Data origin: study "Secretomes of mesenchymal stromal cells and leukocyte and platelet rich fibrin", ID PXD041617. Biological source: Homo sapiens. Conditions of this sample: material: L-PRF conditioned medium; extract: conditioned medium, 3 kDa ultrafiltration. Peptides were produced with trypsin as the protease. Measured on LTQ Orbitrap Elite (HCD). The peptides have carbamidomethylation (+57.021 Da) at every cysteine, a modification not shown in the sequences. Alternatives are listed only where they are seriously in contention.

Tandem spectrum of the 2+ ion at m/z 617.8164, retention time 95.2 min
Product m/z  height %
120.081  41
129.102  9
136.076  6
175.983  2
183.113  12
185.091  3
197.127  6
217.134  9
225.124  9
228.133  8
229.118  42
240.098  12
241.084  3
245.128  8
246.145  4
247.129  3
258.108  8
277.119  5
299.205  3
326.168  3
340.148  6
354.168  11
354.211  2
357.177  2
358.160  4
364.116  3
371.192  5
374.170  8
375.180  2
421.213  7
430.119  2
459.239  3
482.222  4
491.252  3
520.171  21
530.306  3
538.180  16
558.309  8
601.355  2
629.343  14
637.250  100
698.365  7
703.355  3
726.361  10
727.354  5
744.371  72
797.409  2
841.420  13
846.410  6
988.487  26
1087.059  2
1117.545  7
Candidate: KGICVADPFEV [probable]
Mods: only the fixed ones; Elemental formula: C55H87N13O17S; Theoretical neutral mass: 1233.6064 Da; Explained intensity: 50%; Bonds covered: 8 of 10; Source protein: Complement C3 (C3, P01024); Location: 813-823; Taxon: Homo sapiens; Specificity: one end was not made by the enzyme; Order taken from the database: K1-I3
Explained peaks:
y2: 247.129
y4: 491.252
b3: 299.205
b4: 459.239
b5: 558.309
b6: 629.343
b7: 744.371
b8: 841.420
b8^2: 421.213
b9: 988.487
b10: 1117.545
y2-H2O: 229.118
b7-H2O: 726.361
b7-NH3: 727.354
internal PF-CO: 217.134
internal PF: 245.128
internal FE: 277.119
internal PFE: 374.170
imm(F): 120.081